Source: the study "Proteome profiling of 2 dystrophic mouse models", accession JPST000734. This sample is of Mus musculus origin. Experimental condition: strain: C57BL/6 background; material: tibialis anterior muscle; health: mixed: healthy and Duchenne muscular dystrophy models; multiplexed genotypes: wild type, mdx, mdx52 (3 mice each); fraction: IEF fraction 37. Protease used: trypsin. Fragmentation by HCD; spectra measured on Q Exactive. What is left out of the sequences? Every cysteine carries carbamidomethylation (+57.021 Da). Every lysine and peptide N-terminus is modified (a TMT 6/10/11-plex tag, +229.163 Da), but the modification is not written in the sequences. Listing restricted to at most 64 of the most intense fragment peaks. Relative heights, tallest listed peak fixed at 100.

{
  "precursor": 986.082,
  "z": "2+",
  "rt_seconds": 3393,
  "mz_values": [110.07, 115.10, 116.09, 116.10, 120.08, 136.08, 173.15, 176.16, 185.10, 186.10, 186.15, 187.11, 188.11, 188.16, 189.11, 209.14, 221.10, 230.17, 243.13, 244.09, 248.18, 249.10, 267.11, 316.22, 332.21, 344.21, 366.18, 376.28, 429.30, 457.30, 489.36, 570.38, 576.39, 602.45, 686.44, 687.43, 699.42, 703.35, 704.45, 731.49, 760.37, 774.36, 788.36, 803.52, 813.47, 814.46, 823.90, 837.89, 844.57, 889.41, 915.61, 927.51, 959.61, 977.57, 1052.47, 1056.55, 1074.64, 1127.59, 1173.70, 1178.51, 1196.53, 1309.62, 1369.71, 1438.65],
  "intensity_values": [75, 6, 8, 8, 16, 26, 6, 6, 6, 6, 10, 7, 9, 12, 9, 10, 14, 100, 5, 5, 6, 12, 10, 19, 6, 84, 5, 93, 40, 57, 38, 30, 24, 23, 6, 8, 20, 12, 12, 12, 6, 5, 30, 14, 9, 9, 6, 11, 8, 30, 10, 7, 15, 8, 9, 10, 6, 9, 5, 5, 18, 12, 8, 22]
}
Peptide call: NILENNEALELLK, probability 99%
Elemental formula: C82[13C]8H153N19[15N]2O27; Monoisotopic mass: 1970.1454 Da; Share of listed intensity explained: 53%; Backbone bonds with an ion: 12 of 12; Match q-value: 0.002; Neutral mass: 1970.149 Da; Cleavage: one end was not made by the enzyme
Assigned peaks: 230.17 (cleaved tag), 243.13 (internal-LE), 244.09 (internal-EN), 316.22 (a1), 344.21 (b1), 376.28 (y1), 429.30 (a2), 457.30 (b2), 489.36 (y2), 570.38 (b3), 602.45 (y3), 699.42 (b4), 731.49 (y4), 813.47 (b5), 844.57 (y5), 915.61 (y6), 927.51 (b6), 977.57 (prec-NH3^2), 1056.55 (b7), 1127.59 (b8), 1369.71 (b10)